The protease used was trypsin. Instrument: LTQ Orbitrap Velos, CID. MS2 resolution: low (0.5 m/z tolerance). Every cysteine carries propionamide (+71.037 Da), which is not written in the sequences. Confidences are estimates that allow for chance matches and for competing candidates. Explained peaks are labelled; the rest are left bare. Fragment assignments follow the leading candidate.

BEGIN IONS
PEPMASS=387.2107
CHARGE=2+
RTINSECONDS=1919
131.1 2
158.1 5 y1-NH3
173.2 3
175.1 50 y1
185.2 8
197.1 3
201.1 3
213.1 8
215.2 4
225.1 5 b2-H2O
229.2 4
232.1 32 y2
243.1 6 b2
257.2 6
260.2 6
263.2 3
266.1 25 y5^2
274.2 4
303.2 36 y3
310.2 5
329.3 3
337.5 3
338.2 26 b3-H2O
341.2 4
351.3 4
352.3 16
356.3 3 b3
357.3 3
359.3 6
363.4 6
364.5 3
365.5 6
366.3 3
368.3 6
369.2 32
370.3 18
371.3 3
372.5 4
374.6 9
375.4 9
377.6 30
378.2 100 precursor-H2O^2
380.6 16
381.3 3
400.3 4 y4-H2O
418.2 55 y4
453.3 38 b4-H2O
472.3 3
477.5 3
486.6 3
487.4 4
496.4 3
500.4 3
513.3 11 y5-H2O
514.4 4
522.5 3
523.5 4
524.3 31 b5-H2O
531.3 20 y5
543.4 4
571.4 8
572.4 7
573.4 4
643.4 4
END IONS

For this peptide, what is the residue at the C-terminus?
Residue: arginine (R).

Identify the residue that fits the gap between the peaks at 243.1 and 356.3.
The difference is 113.2, which corresponds to leucine or isoleucine (L/I), residue mass 113.1.

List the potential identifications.
ELLDAGR
Reliability: very strong, 99%